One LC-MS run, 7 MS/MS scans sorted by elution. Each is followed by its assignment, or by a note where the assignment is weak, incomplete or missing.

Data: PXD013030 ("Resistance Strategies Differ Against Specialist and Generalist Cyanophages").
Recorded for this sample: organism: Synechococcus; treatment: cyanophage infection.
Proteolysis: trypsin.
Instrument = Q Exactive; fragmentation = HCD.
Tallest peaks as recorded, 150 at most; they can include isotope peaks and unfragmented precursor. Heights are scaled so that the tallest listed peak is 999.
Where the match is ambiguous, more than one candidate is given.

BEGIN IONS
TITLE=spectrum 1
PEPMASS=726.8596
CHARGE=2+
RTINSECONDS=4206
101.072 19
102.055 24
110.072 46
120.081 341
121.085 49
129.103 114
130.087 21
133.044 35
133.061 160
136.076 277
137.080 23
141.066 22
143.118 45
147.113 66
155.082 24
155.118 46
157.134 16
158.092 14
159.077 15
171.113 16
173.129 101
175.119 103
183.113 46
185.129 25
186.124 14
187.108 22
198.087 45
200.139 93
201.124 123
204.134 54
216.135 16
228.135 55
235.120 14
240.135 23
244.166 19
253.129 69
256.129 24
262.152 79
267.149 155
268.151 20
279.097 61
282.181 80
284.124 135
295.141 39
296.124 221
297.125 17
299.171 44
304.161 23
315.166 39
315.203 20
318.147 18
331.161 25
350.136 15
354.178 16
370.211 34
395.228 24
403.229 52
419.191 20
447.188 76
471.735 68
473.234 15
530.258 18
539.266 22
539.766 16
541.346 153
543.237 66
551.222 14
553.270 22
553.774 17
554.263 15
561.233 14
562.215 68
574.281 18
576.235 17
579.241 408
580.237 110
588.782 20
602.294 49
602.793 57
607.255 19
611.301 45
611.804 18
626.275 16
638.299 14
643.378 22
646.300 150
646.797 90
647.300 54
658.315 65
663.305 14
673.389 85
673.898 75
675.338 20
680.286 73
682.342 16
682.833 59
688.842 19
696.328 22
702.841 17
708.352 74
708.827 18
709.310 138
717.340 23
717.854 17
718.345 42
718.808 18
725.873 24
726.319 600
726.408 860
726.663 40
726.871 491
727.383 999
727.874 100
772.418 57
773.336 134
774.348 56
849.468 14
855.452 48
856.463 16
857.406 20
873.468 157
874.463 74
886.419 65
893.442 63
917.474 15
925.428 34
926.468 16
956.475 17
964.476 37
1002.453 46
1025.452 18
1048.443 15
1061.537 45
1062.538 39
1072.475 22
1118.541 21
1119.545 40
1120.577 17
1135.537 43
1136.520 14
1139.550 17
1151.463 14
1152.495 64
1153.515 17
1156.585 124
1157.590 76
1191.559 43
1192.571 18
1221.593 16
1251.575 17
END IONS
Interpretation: VTVSKQETPGEYN with an M+1 precursor (firm, 99%)
Assignments: 133.061 = y1; 296.124 = y2; 579.241 = y5; 680.286 = y6; 1251.575 = y11; 201.124 = b2; 643.378 = b6; 772.418 = b7; 873.468 = b8; 1156.585 = b11; 279.097 = y2-NH3; 561.233 = y5-H2O; 562.215 = y5-NH3; 183.113 = b2-H2O; 282.181 = b3-H2O; 855.452 = b8-H2O; 1139.550 = b11-NH3; 173.129 = a2; 256.129 = internal TPG; 284.124 = internal PGE; 315.203 = internal VSK; 350.136 = internal GEY; 447.188 = internal PGEY; 473.234 = internal SKQE; 101.072 = imm. Q; 102.055 = imm. E; 136.076 = imm. Y; 137.080 = imm. Y 13C; 297.125 = y2 13C; 1157.590 = b11 13C

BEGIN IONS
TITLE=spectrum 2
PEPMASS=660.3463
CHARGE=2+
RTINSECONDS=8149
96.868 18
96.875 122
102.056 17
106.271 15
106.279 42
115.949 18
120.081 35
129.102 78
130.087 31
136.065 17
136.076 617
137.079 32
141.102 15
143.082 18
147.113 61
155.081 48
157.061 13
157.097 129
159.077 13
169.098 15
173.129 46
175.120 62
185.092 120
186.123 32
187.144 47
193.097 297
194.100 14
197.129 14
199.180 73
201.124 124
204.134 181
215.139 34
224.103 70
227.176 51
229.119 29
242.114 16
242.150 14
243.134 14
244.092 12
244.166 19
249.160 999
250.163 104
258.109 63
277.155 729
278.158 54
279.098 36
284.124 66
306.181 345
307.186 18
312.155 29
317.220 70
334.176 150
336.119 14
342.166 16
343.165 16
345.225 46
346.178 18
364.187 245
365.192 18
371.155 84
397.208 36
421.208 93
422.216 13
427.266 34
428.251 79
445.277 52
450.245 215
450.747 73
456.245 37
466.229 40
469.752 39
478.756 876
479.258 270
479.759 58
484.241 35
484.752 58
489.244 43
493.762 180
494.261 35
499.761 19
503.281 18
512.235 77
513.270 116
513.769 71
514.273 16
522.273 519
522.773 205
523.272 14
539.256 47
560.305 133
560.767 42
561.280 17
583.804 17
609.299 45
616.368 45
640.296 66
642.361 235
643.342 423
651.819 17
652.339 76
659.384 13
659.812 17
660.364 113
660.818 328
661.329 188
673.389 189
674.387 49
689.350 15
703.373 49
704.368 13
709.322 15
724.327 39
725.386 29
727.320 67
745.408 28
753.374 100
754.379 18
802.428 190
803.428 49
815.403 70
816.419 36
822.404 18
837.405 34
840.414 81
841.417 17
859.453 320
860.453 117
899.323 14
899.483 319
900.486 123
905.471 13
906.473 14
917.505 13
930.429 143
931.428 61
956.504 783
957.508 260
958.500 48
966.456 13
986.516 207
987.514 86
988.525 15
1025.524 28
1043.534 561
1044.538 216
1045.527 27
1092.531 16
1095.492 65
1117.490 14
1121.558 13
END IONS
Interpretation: no peptide assigned

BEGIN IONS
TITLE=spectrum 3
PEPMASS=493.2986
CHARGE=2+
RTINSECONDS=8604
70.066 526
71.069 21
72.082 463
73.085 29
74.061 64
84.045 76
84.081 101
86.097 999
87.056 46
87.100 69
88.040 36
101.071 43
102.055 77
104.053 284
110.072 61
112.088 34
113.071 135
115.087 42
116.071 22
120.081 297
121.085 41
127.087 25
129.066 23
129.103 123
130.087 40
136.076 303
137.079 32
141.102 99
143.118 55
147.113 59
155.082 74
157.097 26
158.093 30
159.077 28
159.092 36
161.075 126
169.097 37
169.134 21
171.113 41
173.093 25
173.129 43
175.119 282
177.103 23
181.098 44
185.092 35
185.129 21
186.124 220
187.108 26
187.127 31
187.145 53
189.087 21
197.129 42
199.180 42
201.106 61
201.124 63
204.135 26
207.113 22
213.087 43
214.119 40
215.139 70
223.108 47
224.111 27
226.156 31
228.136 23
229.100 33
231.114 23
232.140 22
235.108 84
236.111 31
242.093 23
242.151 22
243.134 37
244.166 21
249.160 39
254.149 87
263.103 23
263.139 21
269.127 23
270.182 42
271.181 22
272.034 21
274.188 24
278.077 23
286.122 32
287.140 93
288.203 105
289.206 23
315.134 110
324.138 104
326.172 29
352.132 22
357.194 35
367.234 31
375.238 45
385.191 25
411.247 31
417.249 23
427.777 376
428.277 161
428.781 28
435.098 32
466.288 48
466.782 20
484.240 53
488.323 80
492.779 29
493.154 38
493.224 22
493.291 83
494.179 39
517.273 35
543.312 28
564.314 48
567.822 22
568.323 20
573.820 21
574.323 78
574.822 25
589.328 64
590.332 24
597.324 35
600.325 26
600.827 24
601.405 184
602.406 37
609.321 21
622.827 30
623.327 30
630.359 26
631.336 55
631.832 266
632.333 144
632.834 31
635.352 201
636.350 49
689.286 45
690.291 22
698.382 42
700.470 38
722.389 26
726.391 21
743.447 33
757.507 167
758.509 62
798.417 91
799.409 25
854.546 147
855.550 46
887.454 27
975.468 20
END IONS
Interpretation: MPGVLLTVR (firm, 99%)
Assignments: 175.119 = y1; 274.188 = y2; 375.238 = y3; 488.323 = y4; 601.405 = y5; 700.470 = y6; 854.546 = y8; 427.777 = y8 2+; 229.100 = b2; 286.122 = b3; 385.191 = b4; 158.093 = y1-NH3; 201.106 = a2; 357.194 = a4; 127.087 = internal PG-CO; 129.103 = internal GV-CO; 155.082 = internal PG; 157.097 = internal GV; 173.129 = internal TV-CO; 187.145 = internal LT-CO; 197.129 = internal LT-H2O; 201.124 = internal TV; 215.139 = internal LT; 254.149 = internal PGV; 270.182 = internal GVL; 367.234 = internal PGVL; 70.066 = imm. P; 72.082 = imm. V; 74.061 = imm. T; 86.097 = imm. L/I; 104.053 = imm. M; 112.088 = imm. R-NH3; 71.069 = imm. P 13C; 73.085 = imm. V 13C; 87.100 = imm. L/I 13C; 428.277 = y8 2+ 13C; 428.781 = y8 2+ 13C2; 602.406 = y5 13C; 855.550 = y8 13C

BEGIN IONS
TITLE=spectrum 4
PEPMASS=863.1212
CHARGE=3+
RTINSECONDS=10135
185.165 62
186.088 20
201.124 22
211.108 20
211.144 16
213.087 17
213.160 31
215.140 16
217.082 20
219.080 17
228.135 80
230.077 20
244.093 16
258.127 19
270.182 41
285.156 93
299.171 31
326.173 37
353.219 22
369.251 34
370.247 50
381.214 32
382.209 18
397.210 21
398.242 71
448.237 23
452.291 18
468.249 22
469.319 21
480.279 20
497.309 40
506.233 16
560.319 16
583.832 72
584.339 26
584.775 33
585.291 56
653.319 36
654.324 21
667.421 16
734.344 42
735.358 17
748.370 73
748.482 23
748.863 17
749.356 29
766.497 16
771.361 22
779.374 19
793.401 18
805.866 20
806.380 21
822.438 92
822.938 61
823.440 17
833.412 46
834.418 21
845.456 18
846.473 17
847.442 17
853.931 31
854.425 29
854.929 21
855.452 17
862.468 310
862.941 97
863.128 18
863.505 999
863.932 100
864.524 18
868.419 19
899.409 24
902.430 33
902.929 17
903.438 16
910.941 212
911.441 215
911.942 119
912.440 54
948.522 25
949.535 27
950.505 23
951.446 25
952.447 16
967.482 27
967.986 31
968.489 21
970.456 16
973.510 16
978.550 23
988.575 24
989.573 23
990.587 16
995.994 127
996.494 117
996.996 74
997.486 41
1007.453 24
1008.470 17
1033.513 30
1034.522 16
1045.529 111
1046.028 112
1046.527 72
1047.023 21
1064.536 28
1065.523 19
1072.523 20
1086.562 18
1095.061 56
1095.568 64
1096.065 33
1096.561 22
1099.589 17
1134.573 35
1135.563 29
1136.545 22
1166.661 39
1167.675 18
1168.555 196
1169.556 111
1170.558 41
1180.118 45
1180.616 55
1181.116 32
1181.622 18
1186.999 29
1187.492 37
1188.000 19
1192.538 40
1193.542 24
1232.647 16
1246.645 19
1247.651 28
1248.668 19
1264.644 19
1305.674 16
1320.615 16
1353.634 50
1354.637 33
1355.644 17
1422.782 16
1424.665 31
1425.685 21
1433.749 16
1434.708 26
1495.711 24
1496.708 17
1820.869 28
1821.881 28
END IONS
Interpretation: VQGLVVGLPLDAAGQPTAQADHC[+57.0215]LR with an M+1 precursor (firm, 99%)
Assignments: 448.237 = y3; 585.291 = y4; 771.361 = y6; 899.409 = y7; 970.456 = y8; 1168.555 = y10; 584.775 = y10 2+; 1353.634 = y12; 1424.665 = y13; 1495.711 = y14; 805.866 = y15 2+; 1820.869 = y17; 910.941 = y17 2+; 967.482 = y18 2+; 995.994 = y19 2+; 1045.529 = y20 2+; 1095.061 = y21 2+; 1180.118 = y23 2+; 228.135 = b2; 285.156 = b3; 398.242 = b4; 497.309 = b5; 902.430 = y17-NH3 2+; 1086.562 = y21-NH3 2+; 211.108 = b2-NH3; 381.214 = b4-NH3; 480.279 = b5-NH3; 748.482 = b8-H2O; 370.247 = a4; 185.165 = internal LV-CO; 186.088 = internal QG; 211.144 = internal LP; 213.160 = internal LV; 270.182 = internal GLV; 299.171 = internal QGL; 326.173 = internal PLD; 369.251 = internal GLVV; 397.210 = internal PLDA; 468.249 = internal PLDAA; 902.929 = y17-NH3 2+ 13C; 903.438 = y17-NH3 2+ 13C2; 911.441 = y17 2+ 13C; 911.942 = y17 2+ 13C2; 912.440 = y17 2+ 13C3; 967.986 = y18 2+ 13C; 968.489 = y18 2+ 13C2; 996.494 = y19 2+ 13C; 996.996 = y19 2+ 13C2; 1046.028 = y20 2+ 13C; 1046.527 = y20 2+ 13C2; 1047.023 = y20 2+ 13C3; 1095.568 = y21 2+ 13C; 1096.065 = y21 2+ 13C2; 1096.561 = y21 2+ 13C3; 1169.556 = y10 13C; 1170.558 = y10 13C2; 1180.616 = y23 2+ 13C; 1181.116 = y23 2+ 13C2; 1181.622 = y23 2+ 13C3; 1354.637 = y12 13C; 1355.644 = y12 13C2; 1496.708 = y14 13C; 1821.881 = y17 13C

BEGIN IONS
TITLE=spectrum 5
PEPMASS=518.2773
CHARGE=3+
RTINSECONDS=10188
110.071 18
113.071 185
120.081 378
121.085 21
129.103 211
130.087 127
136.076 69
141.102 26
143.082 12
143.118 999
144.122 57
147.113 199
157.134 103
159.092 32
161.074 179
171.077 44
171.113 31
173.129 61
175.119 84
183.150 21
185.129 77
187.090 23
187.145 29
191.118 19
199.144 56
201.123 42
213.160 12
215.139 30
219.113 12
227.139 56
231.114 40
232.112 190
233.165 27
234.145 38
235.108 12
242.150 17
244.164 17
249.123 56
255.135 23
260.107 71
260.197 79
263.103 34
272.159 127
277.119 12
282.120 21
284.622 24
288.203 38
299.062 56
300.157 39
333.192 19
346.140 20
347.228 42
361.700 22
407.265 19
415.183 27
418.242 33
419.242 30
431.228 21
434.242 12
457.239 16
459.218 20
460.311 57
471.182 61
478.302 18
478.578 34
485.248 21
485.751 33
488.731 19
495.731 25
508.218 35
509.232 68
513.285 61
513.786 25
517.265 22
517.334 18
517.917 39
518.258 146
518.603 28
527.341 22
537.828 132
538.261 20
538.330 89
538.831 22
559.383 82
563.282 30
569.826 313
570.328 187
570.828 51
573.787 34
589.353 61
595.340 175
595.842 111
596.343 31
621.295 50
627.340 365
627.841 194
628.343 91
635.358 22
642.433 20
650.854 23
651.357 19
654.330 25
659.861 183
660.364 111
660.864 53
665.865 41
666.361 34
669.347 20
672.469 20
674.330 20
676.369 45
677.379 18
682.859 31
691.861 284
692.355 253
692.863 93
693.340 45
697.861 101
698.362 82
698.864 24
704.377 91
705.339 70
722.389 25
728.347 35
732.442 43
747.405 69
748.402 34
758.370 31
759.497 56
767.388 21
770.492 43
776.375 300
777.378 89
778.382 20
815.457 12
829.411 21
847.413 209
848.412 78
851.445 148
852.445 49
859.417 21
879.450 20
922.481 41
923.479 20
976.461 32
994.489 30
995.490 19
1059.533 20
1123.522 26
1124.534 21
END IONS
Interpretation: [+57.0215]-LEDIRFPM[+15.9949]AFIK (good, 85%)
Assignments: 147.113 = y1; 260.197 = y2; 407.265 = y3; 478.302 = y4; 722.389 = y6; 361.700 = y6 2+; 513.285 = y8 2+; 569.826 = y9 2+; 627.340 = y10 2+; 691.861 = y11 2+; 171.113 = b1; 300.157 = b2; 415.183 = b3; 538.261 = b8 2+; 573.787 = b9 2+; 129.103 = y1-H2O; 130.087 = y1-NH3; 537.828 = y9-CH4SO 2+; 595.340 = y10-CH4SO 2+; 659.861 = y11-CH4SO 2+; 682.859 = y11-H2O 2+; 143.118 = a1; 272.159 = a2; 120.081 = imm. F; 121.085 = imm. F 13C; 144.122 = a1 13C; 513.786 = y8 2+ 13C; 538.330 = y9-CH4SO 2+ 13C; 538.831 = y9-CH4SO 2+ 13C2; 570.328 = y9 2+ 13C; 570.828 = y9 2+ 13C2; 595.842 = y10-CH4SO 2+ 13C; 596.343 = y10-CH4SO 2+ 13C2; 627.841 = y10 2+ 13C; 628.343 = y10 2+ 13C2; 660.364 = y11-CH4SO 2+ 13C; 660.864 = y11-CH4SO 2+ 13C2

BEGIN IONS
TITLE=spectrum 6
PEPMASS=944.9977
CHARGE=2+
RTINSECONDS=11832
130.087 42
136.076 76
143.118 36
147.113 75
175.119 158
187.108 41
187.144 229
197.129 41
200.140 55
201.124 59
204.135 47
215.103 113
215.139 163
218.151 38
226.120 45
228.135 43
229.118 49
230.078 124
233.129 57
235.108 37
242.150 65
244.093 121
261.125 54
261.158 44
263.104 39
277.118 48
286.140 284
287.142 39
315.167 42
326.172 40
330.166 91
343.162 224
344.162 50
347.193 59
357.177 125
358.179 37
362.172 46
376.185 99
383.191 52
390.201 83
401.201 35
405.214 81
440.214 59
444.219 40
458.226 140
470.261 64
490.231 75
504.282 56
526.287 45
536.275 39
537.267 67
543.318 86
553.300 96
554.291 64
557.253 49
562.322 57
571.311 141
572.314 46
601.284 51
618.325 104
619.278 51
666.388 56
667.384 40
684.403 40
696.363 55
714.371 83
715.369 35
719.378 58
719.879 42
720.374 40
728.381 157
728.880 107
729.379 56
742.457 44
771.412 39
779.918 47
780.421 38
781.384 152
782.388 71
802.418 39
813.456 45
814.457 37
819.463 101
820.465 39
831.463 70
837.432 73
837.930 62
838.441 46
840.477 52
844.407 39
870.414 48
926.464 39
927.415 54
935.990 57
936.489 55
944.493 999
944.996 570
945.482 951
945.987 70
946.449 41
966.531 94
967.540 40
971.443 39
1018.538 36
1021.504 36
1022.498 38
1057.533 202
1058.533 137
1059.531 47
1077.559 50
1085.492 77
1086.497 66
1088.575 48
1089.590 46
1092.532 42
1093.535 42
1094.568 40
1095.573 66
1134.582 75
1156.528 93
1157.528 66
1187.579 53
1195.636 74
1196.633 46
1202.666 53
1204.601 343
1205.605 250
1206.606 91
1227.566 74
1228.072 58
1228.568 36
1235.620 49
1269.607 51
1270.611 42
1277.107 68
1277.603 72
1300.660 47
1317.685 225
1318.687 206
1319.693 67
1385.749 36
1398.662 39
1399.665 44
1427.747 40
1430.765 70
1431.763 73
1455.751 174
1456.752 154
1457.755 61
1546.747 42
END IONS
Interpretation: TLDQLLFLYYNKNDK with an M+1 precursor (firm, 99%)
Assignments: 147.113 = y1; 376.185 = y3; 504.282 = y4; 618.325 = y5; 781.384 = y6; 1057.533 = y8; 1204.601 = y9; 1317.685 = y10; 1430.765 = y11; 779.918 = y12 2+; 837.432 = y13 2+; 215.139 = b2; 330.166 = b3; 458.226 = b4; 571.311 = b5; 831.463 = b7; 130.087 = y1-NH3; 927.415 = y7-NH3; 1187.579 = y9-NH3; 1300.660 = y10-NH3; 771.412 = y12-NH3 2+; 197.129 = b2-H2O; 440.214 = b4-H2O; 553.300 = b5-H2O; 666.388 = b6-H2O; 813.456 = b7-H2O; 187.144 = a2; 543.318 = a5; 935.990 = precursor-NH3 2+; 944.493 = precursor 2+; 357.177 = internal LDQ; 470.261 = internal LDQL; 136.076 = imm. Y; 358.179 = internal LDQ 13C; 572.314 = b5 13C; 780.421 = y12 2+ 13C; 782.388 = y6 13C; 814.457 = b7-H2O 13C; 837.930 = y13 2+ 13C; 936.489 = precursor-NH3 2+ 13C; 944.996 = precursor 2+ 13C; 1058.533 = y8 13C; 1059.531 = y8 13C2; 1205.605 = y9 13C; 1206.606 = y9 13C2; 1318.687 = y10 13C; 1319.693 = y10 13C2; 1431.763 = y11 13C

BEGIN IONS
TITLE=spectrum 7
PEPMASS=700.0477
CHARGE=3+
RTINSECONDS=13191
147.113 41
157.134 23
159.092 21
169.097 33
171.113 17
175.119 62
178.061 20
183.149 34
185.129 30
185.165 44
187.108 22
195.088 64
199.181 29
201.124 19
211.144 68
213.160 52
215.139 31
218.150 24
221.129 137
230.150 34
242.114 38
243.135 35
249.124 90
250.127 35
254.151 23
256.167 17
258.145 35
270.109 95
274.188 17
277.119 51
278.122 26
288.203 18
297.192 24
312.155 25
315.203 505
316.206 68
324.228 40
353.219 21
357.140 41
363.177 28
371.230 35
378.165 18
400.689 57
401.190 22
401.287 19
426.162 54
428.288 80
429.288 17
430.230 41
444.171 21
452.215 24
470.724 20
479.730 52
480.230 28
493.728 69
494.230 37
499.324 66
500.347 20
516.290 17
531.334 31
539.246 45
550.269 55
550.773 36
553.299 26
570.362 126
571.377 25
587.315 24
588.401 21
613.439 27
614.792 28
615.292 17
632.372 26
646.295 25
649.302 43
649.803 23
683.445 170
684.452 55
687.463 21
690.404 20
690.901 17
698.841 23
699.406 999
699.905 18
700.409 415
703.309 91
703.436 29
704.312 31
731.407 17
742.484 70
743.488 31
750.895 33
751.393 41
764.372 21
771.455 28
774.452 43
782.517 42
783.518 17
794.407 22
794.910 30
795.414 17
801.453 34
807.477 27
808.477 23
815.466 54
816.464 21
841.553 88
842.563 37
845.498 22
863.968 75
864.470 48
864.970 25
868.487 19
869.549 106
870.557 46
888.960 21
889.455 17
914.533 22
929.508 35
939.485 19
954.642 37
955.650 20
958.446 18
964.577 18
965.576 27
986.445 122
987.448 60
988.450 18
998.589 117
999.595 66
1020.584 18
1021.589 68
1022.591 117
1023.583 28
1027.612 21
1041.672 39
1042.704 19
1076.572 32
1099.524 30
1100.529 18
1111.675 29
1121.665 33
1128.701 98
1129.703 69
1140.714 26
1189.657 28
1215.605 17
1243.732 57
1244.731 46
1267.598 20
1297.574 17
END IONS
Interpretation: GHPAPADGPWLESVLAALPAK with an M+1 precursor (firm, 99%)
Assignments: 147.113 = y1; 218.150 = y2; 315.203 = y3; 428.288 = y4; 499.324 = y5; 570.362 = y6; 683.445 = y7; 782.517 = y8; 869.549 = y9; 998.589 = y10; 1111.675 = y11; 195.088 = b2; 363.177 = b4; 646.295 = b7; 400.689 = b9 2+; 986.445 = b10; 493.728 = b10 2+; 1099.524 = b11; 550.269 = b11 2+; 614.792 = b12 2+; 201.124 = y2-NH3; 297.192 = y3-H2O; 649.302 = b13-H2O 2+; 157.134 = internal LA-CO; 169.097 = internal PA; 183.149 = internal LP-CO; 185.129 = internal LA; 185.165 = internal VL-CO; 187.108 = internal SV; 211.144 = internal LP; 213.160 = internal VL; 215.139 = internal LE-CO; 243.135 = internal LE; 256.167 = internal LAA; 270.109 = internal DGP; 353.219 = internal AALP; 371.230 = internal SVLA; 452.215 = internal PAPAD; 159.092 = imm. W; 316.206 = y3 13C; 401.190 = b9 2+ 13C; 429.288 = y4 13C; 494.230 = b10 2+ 13C; 550.773 = b11 2+ 13C; 615.292 = b12 2+ 13C; 649.803 = b13-H2O 2+ 13C; 684.452 = y7 13C; 783.518 = y8 13C; 870.557 = y9 13C; 987.448 = b10 13C; 988.450 = b10 13C2; 999.595 = y10 13C; 1100.529 = b11 13C